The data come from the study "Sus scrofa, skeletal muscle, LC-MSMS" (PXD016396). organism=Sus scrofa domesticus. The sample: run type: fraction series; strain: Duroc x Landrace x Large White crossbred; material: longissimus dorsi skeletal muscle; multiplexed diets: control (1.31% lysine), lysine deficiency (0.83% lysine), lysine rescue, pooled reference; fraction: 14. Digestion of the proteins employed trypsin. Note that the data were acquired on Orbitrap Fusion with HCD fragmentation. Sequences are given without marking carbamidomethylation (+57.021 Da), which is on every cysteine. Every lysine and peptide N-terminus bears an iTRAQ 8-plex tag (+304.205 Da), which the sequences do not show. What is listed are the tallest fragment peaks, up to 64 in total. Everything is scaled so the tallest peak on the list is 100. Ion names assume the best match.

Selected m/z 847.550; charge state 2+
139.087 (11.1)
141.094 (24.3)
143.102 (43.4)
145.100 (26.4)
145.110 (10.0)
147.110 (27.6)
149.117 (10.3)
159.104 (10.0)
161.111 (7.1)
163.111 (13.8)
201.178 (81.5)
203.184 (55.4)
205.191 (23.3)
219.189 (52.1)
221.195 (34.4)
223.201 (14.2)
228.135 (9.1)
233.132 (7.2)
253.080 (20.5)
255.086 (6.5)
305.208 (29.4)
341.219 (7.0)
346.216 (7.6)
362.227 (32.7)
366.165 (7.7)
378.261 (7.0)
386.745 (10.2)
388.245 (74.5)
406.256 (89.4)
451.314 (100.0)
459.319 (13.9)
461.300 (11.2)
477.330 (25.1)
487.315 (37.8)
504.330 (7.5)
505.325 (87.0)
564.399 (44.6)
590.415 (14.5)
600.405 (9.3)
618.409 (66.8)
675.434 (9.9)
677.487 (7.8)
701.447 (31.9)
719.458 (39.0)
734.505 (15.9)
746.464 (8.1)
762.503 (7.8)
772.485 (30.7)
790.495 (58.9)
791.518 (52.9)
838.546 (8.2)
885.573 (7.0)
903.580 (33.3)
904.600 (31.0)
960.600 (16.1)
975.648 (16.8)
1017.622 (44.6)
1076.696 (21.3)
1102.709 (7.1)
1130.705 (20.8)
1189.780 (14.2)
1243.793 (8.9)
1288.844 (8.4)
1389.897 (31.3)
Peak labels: 451.31 y1, 564.40 y2, 677.49 y3, 734.51 y4, 791.52 y5, 975.65 y7, 1076.70 y8, 1189.78 y9, 1288.84 y10, 406.26 b1, 505.33 b2, 618.41 b3, 719.46 b4, 790.50 b5, 903.58 b6, 960.60 b7, 1017.62 b8, 1130.71 b9, 1243.79 b10, 487.32 b2-H2O, 600.41 b3-H2O, 701.45 b4-H2O, 772.49 b5-H2O, 885.57 b6-H2O, 378.26 a1, 477.33 a2, 590.42 a3, 762.50 a5, 1102.71 a9, 838.55 p-H2O^2+, 228.14 int. LGG, 341.22 int. LGGI
Putative peptide: TVLTALGGILK
Posterior probability: 0.99
Competing matches: none in contention
Monoisotopic mass: 1693.0963 Da
Matched intensity: 56%
Bonds covered: 10 of 10
Precursor neutral mass: 1693.085 Da
Termini: one end was not made by the enzyme